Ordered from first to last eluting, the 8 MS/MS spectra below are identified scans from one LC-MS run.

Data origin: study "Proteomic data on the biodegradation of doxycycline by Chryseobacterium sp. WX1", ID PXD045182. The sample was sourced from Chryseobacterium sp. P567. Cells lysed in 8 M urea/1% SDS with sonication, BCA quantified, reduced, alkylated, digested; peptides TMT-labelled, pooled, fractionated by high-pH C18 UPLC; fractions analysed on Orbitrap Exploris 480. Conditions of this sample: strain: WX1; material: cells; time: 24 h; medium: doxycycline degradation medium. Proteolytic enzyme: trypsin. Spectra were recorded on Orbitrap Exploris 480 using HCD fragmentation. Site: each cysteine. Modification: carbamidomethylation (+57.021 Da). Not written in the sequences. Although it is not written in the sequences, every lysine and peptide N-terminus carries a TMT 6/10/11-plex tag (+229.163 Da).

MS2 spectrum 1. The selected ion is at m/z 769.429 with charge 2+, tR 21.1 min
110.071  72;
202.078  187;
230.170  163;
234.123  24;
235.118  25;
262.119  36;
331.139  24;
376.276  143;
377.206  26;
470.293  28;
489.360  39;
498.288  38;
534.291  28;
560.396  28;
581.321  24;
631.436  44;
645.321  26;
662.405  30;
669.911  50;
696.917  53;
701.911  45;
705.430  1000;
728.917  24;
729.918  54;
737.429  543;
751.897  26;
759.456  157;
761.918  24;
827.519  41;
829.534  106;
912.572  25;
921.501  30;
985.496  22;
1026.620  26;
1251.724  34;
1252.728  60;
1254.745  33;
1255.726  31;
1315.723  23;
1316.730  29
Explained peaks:
  376.28 y1
  489.36 y2
  560.40 y3
  631.44 y4
  829.53 y6
  377.21 b1
  912.57 y7-CH4SO
  1026.62 y8-CH4SO
  498.29 b3-CH4SO
  645.32 b4-CH4SO
  985.50 b8-CH4SO
  534.29 a3
  737.43 prec-CH4SO++
  230.17 cleaved tag
Candidate sequences:
#1 M[Oxidation]ANM[Oxidation]PTAAIK (high, 90%)
Explained intensity: 37%

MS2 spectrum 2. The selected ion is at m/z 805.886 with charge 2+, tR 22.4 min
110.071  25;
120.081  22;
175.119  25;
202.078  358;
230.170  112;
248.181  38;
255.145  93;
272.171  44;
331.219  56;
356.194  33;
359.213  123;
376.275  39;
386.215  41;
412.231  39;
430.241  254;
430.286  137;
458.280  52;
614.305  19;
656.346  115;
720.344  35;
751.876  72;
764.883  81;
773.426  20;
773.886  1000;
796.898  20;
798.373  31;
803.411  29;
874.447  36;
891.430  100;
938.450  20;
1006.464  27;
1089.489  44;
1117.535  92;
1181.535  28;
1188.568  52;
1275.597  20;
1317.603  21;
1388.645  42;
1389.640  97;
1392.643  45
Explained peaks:
  175.12 y1
  272.17 y2
  430.24 y4
  891.43 y9
  1006.46 y10
  359.21 b1
  458.28 b2
  720.34 b4
  938.45 b6
  1181.54 b9
  255.15 y2-NH3
  356.19 y3-NH3
  412.23 y4-H2O
  1089.49 y11-CH4SO
  1188.57 y12-CH4SO
  656.35 b4-CH4SO
  803.41 b5-CH4SO
  874.45 b6-CH4SO
  1117.54 b9-CH4SO
  331.22 a1
  430.29 a2
  773.89 prec-CH4SO++
  120.08 imm. F
  230.17 cleaved tag
Candidate sequences:
#1 EVM[Oxidation]DFAAGDGTPR (very high, 99%)
Explained intensity: 73%

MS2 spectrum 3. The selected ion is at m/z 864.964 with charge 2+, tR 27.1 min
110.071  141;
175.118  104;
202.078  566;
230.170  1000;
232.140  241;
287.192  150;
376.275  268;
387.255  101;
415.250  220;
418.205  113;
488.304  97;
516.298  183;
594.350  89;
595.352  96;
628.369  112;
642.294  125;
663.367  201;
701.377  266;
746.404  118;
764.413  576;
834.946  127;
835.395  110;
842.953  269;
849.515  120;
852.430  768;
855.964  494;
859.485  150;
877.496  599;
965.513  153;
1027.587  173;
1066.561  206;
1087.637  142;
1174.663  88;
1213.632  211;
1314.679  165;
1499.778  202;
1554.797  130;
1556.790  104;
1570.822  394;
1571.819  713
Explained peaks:
  175.12 y1
  232.14 y2
  418.21 y4
  642.29 y6
  852.43 y8
  965.51 y9
  1066.56 y10
  1213.63 y11
  1314.68 y12
  287.19 b1
  415.25 b2
  516.30 b3
  663.37 b4
  764.41 b5
  877.50 b6
  1087.64 b8
  1174.66 b9
  1554.80 b13
  746.40 b5-H2O
  859.49 b6-H2O
  387.26 a2
  488.30 a3
  855.96 prec-H2O++
  110.07 imm. H
  230.17 cleaved tag
Candidate sequences:
#1 GQTFTIPISHGEGR (very high, 99%)
Explained intensity: 64%

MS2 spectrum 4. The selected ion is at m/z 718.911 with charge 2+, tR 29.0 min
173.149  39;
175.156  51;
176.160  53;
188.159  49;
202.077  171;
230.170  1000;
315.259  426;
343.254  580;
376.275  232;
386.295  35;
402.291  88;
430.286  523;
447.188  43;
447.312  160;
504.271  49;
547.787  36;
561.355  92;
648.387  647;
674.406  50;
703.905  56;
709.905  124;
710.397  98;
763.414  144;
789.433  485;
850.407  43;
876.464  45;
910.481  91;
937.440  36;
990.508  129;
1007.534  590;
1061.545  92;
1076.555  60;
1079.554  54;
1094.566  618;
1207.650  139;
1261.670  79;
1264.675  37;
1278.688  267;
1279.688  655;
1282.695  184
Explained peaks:
  376.28 y1
  447.31 y2
  561.36 y3
  648.39 y4
  763.41 y5
  910.48 y6
  1007.53 y7
  504.27 y7++
  1094.57 y8
  547.79 y8++
  343.25 b1
  430.29 b2
  674.41 b4
  789.43 b5
  876.46 b6
  990.51 b7
  1061.55 b8
  1076.56 y8-H2O
  315.26 a1
  402.29 a2
  709.91 prec-H2O++
  710.40 prec-NH3++
  447.19 internal SPFD
  230.17 cleaved tag
Candidate sequences:
#1 ISPFDSNAK (very high, 99%)
Explained intensity: 77%

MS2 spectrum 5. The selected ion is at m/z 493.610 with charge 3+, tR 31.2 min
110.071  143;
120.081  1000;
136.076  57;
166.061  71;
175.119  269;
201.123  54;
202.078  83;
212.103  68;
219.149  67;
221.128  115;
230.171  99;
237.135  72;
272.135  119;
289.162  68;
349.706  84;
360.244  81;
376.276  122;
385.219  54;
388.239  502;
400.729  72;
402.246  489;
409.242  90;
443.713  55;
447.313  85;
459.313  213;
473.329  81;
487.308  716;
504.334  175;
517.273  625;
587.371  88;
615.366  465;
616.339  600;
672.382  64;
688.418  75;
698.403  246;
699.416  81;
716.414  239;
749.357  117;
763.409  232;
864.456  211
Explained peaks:
  175.12 y1
  289.16 y2
  402.25 y3
  517.27 y4
  616.34 y5
  763.41 y6
  864.46 y7
  388.24 b2
  487.31 b3
  615.37 b4
  716.41 b5
  272.14 y2-NH3
  385.22 y3-NH3
  698.40 b5-H2O
  360.24 a2
  459.31 a3
  587.37 a4
  688.42 a5
  201.12 internal TV
  120.08 imm. F
  230.17 cleaved tag
Candidate sequences:
#1 GTVQTFVDLNR (very high, 99%)
Explained intensity: 79%

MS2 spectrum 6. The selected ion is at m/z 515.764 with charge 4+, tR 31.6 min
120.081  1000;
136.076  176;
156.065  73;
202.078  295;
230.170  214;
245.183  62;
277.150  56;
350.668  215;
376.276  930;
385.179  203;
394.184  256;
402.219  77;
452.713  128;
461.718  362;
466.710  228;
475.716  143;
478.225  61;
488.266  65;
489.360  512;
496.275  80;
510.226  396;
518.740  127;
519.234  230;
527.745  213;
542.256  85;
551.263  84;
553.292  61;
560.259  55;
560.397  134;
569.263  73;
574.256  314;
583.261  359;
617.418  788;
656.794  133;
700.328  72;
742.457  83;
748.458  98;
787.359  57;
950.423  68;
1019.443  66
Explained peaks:
  376.28 y1
  489.36 y2
  245.18 y2++
  560.40 y3
  617.42 y4
  748.46 y5
  496.28 b2
  553.29 b3
  277.15 b3++
  700.33 b4
  350.67 b4++
  787.36 b5
  394.18 b5++
  950.42 b6
  475.72 b6++
  519.23 b7++
  583.26 b8++
  656.79 b9++
  385.18 b5-H2O++
  466.71 b6-H2O++
  1019.44 b7-H2O
  510.23 b7-H2O++
  574.26 b8-H2O++
  120.08 imm. F
  136.08 imm. Y
  230.17 cleaved tag
Candidate sequences:
#1 EHGM[Oxidation]SYSQFMGALK (very high, 99%)
Explained intensity: 79%

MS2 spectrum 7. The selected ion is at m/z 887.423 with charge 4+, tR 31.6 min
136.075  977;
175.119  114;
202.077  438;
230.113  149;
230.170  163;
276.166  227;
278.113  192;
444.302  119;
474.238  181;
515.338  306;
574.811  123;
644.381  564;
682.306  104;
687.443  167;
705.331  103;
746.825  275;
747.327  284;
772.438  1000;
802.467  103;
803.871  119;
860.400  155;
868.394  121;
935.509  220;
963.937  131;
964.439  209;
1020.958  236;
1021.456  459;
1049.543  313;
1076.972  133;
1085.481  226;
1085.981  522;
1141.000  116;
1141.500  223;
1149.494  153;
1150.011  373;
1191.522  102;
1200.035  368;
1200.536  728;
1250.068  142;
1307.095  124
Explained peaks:
  175.12 y1
  276.17 y2
  705.33 y5
  868.39 y6
  963.94 y15++
  1020.96 y16++
  1085.48 y17++
  1200.04 y19++
  444.30 b2
  515.34 b3
  644.38 b4
  772.44 b5
  935.51 b6
  1049.54 b7
  1076.97 y17-NH3++
  1141.00 y18-NH3++
  1191.52 y19-NH3++
  230.11 internal TQ
  278.11 internal YN
  136.08 imm. Y
  230.17 cleaved tag
  964.44 y15++ iso1
  1021.46 y16++ iso1
  1085.98 y17++ iso1
  1141.50 y18-NH3++ iso1
  1200.54 y19++ iso1
Candidate sequences:
#1 LTAEQYNVTQENGTERPFQNEYWNETR (very high, 99%)
Explained intensity: 75%

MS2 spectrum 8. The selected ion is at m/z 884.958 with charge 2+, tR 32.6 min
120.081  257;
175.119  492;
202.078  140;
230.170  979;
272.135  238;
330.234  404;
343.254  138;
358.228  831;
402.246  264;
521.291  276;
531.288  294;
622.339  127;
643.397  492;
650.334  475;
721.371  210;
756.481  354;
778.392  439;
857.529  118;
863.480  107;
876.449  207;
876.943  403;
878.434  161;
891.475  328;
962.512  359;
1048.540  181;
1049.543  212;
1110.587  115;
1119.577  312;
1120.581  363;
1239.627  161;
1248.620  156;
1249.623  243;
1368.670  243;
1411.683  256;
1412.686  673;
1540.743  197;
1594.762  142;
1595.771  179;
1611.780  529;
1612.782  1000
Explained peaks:
  175.12 y1
  402.25 y3
  531.29 y4
  878.43 y7
  1048.54 y9
  1119.58 y10
  1248.62 y11
  1411.68 y12
  358.23 b1
  521.29 b2
  650.33 b3
  721.37 b4
  778.39 b5
  891.48 b6
  962.51 b7
  272.14 y2-NH3
  330.23 a1
  622.34 a3
  863.48 a6
  876.45 prec-NH3++
  120.08 imm. F
  230.17 cleaved tag
  876.94 prec-NH3++ iso1
  1049.54 y9 iso1
  1120.58 y10 iso1
Candidate sequences:
#1 QYEAGIAFEEINR (very high, 99%)
Explained intensity: 64%